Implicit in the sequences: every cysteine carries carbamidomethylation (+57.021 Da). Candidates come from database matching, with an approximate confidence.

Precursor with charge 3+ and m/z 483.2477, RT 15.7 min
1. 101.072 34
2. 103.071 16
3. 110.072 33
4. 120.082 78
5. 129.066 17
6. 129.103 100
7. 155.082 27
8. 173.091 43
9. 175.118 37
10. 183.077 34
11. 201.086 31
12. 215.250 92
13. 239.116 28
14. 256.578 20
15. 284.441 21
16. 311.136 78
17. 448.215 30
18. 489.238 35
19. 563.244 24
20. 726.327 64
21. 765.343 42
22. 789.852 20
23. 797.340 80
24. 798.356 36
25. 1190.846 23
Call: [-17.0265]-QAQIVKPHDSGER, secure, 99%
Modifications: cyclisation to pyroglutamate on the N-terminus | Calculated mass: 1446.7215 Da | Mass error: -0.2 ppm | Bond coverage: 6 of 12 | Protein's organism: Mycobacterium tuberculosis | Residues the ladder does not order: Q1-A2, I4-K6, P7-H8, S10-E12
Annotation:
ion	m/z
imm. Q	101.072
imm. H	110.072
a_2	155.082
y_1	175.118
b_2	183.077
b_3	311.136
y_4	448.215
y_5	563.244
y_7	797.340

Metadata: The sample comes from Mycobacterium tuberculosis. Peptides were produced with trypsin as the protease. The measurements were made on Q Exactive.